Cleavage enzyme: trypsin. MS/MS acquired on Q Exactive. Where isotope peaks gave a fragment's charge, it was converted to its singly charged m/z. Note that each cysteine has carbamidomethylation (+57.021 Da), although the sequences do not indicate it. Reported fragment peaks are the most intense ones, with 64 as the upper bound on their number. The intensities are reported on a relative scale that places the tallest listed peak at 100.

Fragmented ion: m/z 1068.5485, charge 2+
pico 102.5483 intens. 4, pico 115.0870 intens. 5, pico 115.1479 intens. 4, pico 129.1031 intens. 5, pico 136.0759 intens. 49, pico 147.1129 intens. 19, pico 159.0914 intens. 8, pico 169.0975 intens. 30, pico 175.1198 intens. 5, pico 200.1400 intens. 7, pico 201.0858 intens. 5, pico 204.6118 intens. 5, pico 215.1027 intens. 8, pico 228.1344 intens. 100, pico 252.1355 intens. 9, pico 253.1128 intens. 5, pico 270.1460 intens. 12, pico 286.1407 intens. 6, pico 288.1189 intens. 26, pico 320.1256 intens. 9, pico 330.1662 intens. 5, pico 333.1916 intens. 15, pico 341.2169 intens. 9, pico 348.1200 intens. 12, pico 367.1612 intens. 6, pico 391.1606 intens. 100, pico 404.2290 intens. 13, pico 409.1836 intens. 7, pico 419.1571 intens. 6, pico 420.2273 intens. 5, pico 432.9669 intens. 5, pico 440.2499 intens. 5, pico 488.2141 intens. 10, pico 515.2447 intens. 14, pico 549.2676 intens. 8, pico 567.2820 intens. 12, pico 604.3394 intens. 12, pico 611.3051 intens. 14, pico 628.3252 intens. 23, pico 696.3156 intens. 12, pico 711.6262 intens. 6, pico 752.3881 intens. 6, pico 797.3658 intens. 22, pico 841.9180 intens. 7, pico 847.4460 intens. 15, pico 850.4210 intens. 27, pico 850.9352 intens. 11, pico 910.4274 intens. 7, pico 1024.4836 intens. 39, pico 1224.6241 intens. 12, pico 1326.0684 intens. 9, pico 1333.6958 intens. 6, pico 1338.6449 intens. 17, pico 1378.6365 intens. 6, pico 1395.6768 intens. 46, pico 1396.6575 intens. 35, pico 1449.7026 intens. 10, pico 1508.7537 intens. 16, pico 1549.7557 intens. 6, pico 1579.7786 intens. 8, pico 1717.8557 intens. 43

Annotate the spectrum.
y1 +K (147.1129), y4 +EQY (567.2820), y5 +E (696.3156), y6 +T (797.3658), y8 +NL (1024.4836), y10 +SI (1224.6241), y11 +N (1338.6449), y12 +G (1395.6768), y13 +L (1508.7537), y14 +A (1579.7786), b2 +IN (228.1344), b3 +L (341.2169), b6 +SEA (628.3252), y1-H2O (129.1031), y4-H2O (549.2676), y12-NH3 (1378.6365), b6-NH3 (611.3051), a2 (200.1400), int(EA) (201.0858), int(SEA) (288.1189), int(LSE) (330.1662), immonium Y (136.0759)

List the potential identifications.
INLSEALGNSINLTEEQYK (99%)

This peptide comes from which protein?
Hydroxymethylglutaryl-CoA synthase (Tb08.11J15.640, Q57YL2), residues 436 to 454.